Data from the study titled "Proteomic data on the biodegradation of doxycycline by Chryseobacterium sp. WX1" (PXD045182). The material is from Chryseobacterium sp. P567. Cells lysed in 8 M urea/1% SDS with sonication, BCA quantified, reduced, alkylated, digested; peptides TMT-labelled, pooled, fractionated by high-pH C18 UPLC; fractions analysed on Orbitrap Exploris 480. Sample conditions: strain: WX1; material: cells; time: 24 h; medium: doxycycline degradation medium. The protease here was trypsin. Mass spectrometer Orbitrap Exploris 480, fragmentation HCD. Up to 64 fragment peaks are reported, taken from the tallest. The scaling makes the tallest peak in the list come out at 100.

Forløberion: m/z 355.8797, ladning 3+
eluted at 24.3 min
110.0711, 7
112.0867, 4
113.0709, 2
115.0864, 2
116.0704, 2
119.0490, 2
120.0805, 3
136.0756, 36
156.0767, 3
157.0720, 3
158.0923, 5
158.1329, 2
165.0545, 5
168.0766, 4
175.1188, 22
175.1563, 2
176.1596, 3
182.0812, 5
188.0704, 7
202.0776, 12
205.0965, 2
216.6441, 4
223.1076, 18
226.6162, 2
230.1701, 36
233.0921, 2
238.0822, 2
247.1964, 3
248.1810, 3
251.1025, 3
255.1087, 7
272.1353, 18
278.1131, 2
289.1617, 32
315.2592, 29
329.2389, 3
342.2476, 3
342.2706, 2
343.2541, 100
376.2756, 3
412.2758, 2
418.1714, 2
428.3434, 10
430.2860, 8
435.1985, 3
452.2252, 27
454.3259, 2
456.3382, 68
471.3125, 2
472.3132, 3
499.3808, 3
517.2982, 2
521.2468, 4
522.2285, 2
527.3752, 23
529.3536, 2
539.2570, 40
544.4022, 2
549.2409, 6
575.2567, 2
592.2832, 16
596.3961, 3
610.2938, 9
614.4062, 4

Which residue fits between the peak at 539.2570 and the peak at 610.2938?
The two peaks differ by 71.0368; this matches alanine (A), residue mass 71.0371.

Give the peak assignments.
175.12	y1 +R
289.16	y2 +N
452.23	y3 +Y
226.62	y3 2+
539.26	y4 +S
610.29	y5 +A
343.25	b1 +(+229.16)-L
456.34	b2 +L
527.38	b3 +A
614.41	b4 +S
158.09	y1-NH3
272.14	y2-NH3
435.20	y3-NH3
521.25	y4-H2O
522.23	y4-NH3
592.28	y5-H2O
596.40	b4-H2O
315.26	a1
428.34	a2
499.38	a3
223.11	int SY-CO
233.09	int SY-H2O
251.10	int SY
278.11	int YN
112.09	imm(R-NH3)
136.08	imm(Y)
230.17	cleaved tag

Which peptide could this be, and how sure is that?
(+229.16)-LLASYNR
ID confidence: high

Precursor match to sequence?
The m/z calculates to 355.8800, so the error is -0.8 ppm.